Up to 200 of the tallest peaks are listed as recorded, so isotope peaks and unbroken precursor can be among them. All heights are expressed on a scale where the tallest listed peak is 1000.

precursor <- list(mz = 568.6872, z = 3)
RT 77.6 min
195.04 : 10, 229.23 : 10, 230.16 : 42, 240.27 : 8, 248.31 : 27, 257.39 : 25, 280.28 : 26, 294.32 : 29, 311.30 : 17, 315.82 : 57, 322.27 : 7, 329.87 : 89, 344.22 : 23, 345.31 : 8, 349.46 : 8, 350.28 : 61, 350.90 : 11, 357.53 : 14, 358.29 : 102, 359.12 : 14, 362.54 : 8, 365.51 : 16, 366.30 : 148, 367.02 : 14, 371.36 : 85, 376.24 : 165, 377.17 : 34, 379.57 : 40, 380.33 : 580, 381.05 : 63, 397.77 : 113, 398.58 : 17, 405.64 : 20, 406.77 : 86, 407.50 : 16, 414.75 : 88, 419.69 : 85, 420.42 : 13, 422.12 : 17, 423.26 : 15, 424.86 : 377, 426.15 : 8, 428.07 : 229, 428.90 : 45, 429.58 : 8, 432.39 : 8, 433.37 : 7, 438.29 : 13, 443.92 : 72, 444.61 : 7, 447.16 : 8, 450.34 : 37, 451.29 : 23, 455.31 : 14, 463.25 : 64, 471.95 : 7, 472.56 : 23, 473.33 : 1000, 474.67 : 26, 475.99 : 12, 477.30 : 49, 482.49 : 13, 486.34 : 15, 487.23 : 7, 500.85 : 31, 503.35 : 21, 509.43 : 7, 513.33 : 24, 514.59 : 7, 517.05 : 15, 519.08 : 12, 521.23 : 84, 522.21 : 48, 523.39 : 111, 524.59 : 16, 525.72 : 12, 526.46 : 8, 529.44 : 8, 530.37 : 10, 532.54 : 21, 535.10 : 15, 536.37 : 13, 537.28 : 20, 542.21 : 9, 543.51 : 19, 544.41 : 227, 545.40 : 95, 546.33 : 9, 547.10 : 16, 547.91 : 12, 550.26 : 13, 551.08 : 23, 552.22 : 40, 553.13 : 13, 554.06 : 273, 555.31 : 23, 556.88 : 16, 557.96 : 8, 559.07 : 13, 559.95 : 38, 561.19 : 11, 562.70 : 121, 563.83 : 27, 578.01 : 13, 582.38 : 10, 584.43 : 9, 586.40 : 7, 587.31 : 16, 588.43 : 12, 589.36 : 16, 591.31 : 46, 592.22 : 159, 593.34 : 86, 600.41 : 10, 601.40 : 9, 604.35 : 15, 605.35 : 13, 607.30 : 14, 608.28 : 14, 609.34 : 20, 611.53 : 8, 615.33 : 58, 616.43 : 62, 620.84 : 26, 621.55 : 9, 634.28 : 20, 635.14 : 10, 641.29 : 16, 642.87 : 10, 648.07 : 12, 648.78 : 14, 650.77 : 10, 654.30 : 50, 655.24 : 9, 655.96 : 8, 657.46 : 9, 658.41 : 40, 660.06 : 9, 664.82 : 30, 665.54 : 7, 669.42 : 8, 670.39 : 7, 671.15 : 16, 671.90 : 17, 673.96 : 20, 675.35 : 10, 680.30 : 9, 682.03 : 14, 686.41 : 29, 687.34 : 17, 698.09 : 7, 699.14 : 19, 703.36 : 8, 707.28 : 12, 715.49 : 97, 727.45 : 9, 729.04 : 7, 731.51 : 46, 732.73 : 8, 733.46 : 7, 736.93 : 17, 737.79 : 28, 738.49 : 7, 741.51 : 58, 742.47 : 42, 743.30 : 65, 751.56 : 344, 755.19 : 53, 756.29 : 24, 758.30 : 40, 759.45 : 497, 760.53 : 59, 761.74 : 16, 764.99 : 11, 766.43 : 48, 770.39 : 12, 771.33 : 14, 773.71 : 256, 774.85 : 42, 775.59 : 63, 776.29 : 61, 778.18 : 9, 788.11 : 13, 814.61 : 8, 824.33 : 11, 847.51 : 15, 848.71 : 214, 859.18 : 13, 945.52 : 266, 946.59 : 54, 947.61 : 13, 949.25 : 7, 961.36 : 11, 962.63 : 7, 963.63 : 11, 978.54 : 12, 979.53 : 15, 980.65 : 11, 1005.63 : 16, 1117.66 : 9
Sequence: (tmt)-K(tmt)ATPPPMFK(tmt) - near certain, 99%
Elemental formula: C72[13C]12H137N14[15N]3O17S | Calculated mass: 1703.0413 Da | Mass error: -0.9 ppm | Share of listed intensity explained: 45% | Bond coverage: 6 of 8 | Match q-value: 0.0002 | Organism: Paratrimastix pyriformis | Neutral mass: 1703.040 Da | Residues whose order the peaks leave open: K1-A2, F8-K9
Assignments: 473.33 -> y6(2+); 380.33 -> b3(2+); 759.45 -> b3; 424.86 -> y5(2+); 751.56 -> y4; 945.52 -> y6; 848.71 -> y5; 376.24 -> y1 or y4(2+); 562.70 -> prec-18(3+); 523.39 -> y2; 358.29 -> y1-18; 329.87 -> b2(2+); 760.53 -> b3+i; 741.51 -> b3-18; 946.59 -> y6+i; 654.30 -> y3; 477.30 -> b5(2+); 731.51 -> a3; 658.41 -> b2; 524.59 -> y2+i; 359.12 -> y1-18+i; 655.24 -> y3+i

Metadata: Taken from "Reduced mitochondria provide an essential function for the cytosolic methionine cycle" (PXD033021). Species: Paratrimastix pyriformis. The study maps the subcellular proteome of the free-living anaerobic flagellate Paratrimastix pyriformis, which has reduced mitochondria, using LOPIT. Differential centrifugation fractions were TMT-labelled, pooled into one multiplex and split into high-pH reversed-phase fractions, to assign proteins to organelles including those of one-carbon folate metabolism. Sample details: material: cells; tmt channels: differential centrifugation subcellular fractions (LOPIT). The digest was prepared with trypsin. How were the spectra acquired? On Orbitrap Fusion, using CID. The fragment scans are low resolution (about ±0.5 m/z).